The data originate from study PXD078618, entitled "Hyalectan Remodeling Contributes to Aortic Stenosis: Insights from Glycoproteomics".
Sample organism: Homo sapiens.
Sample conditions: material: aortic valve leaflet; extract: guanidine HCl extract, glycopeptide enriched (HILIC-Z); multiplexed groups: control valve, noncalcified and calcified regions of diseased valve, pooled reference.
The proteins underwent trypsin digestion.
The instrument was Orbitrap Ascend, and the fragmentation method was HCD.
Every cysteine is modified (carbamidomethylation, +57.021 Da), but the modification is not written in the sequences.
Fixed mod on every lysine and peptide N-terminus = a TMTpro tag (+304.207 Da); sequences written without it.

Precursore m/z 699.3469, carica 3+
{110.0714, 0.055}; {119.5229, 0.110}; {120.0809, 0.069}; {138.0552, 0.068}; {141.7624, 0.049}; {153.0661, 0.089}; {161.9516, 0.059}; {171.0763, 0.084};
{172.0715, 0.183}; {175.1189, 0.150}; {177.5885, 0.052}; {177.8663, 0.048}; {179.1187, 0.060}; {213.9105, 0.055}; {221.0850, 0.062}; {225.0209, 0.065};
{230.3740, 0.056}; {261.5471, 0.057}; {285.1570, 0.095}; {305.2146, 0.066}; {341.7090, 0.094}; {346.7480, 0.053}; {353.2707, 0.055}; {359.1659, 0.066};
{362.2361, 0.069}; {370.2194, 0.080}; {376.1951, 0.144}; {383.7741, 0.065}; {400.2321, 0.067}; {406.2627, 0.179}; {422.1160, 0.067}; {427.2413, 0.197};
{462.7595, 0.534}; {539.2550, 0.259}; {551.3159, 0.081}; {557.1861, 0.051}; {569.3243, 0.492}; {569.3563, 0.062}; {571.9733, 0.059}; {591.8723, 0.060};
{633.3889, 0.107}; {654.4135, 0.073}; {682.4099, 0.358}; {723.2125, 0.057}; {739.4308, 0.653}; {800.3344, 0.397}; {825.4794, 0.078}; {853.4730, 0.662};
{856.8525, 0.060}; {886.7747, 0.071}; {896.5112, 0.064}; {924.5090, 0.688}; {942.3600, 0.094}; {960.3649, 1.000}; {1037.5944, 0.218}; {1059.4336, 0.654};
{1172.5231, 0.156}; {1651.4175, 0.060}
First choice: TYLGNALVCTCYGGSR (confidence 99%)
Modified residues: only the fixed ones | Mass error: +1.8 ppm | Share of listed intensity explained: 71% | Protein match: Fibronectin (FN1, P02751) | Location: 68-83 | Protein's organism: Homo sapiens | Precursor neutral mass: 2095.019 Da | Residues whose order the peaks leave open: T10-C11, G13-S15
Interpreted peaks: 175.1189 = y1+ | 376.1951 = y4+ | 539.2550 = y5+ | 800.3344 = y7+ | 960.3649 = y8+ | 1059.4336 = y9+ | 1172.5231 = y10+ | 406.2627 = b1+ | 569.3243 = b2+ | 682.4099 = b3+ | 739.4308 = b4+ | 853.4730 = b5+ | 924.5090 = b6+ | 1037.5944 = b7+ | 359.1659 = y4-NH3+ | 942.3600 = y8-H2O+ | 551.3159 = b2-H2O+ | 654.4135 = a3+ | 825.4794 = a5+ | 896.5112 = a6+ | 172.0715 = GN internal | 285.1570 = LGN internal | 422.1160 = CTC internal | 305.2146 = tag ion